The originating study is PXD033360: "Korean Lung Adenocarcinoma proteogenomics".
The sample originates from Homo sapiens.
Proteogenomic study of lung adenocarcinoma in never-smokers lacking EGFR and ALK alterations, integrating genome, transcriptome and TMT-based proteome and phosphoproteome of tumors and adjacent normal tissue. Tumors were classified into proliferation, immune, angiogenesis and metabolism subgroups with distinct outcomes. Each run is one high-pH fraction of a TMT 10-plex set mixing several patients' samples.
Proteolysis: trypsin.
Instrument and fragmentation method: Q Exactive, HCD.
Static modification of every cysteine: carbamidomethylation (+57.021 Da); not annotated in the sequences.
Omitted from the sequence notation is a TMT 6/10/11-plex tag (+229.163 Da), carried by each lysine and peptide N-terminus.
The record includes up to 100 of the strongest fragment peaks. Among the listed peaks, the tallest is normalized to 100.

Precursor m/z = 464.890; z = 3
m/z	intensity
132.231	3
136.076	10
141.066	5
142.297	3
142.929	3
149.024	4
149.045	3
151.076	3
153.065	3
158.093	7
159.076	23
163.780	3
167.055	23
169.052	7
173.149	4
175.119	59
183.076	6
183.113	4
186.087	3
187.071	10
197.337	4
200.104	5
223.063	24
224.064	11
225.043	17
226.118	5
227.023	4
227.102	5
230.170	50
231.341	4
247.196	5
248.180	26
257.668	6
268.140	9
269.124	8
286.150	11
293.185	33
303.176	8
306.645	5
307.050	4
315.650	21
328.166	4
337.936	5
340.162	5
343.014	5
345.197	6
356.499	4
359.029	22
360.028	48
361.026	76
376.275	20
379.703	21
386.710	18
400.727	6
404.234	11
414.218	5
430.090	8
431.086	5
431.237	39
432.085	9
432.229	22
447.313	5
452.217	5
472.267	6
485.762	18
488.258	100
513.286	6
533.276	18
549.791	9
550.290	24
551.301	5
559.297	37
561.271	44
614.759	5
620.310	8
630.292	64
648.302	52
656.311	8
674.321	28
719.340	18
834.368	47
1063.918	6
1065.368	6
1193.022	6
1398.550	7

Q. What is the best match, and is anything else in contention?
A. DSESADAGGAQR [near certain, 99%]

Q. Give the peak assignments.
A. int(SA-H2O) (141.066); y_1-NH3 (158.093); int(SA) (159.076); y_1 (175.119); int(AGG) (186.087); int(AD) (187.071); int(AQ) (200.104); cleaved tag (230.170); y_2-NH3 (286.150); y_2 (303.176); b_1 (345.197); a_2 (404.234); b_2-H2O (414.218); y_4 (431.237); b_2 (432.229); y_5 (488.258); a_3 (533.276); y_6 (559.297); b_3 (561.271); a_4 (620.310); b_4-H2O (630.292); b_4 (648.302); y_7-H2O (656.311); y_7 (674.321); b_5 (719.340); b_6 (834.368)

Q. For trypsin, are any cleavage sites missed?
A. None.

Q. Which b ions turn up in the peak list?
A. b1, b2, b3, b4, b5 and b6.

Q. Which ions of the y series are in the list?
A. y1, y2, y4, y5, y6 and y7.